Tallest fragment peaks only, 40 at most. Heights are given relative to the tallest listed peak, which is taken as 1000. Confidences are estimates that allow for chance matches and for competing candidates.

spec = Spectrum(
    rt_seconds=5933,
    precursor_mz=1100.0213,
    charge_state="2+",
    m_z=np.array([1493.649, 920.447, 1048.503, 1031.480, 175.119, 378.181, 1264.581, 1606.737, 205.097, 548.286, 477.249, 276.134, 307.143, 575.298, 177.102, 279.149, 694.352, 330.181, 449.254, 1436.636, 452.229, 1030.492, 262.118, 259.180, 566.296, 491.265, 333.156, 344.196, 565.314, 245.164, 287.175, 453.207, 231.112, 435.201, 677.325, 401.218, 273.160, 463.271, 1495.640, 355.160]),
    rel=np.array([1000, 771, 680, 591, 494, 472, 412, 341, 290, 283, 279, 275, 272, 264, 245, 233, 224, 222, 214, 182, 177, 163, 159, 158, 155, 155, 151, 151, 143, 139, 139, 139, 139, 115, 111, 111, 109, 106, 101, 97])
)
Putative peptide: GFGFALIGGDTDQPEQLYDR
Chance of being right: 98%
Other possibilities: none in contention
Formula: C98H143N25O33
Mass error: +0.0 ppm
Organism: Priestia megaterium
Order taken from the database: G1-F2, F4-L6, G9-D10, T11-D12, P14-E15, Y18-D19
Ions assigned: 175.119: y1+; 177.102: a2+; 205.097: b2+; 262.118: b3+; 276.134: int GFA; 355.160: int QPE; 435.201: y3-H2O+; 453.207: y3+; 548.286: y4-H2O+; 566.296: y4+; 575.298: b6-H2O+; 677.325: y5-NH3+; 694.352: y5+; 920.447: y7+; 1030.492: y8-H2O+; 1031.480: y8-NH3+; 1048.503: y8+; 1264.581: y10+; 1436.636: y12+; 1493.649: y13+; 1606.737: y14+

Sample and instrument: Organism of origin: Priestia megaterium NBRC 15308 = ATCC 14581. Experimental condition: strain: NBRC 15308 (ATCC 14581). The digesting enzyme was trypsin. The data come from Q Exactive.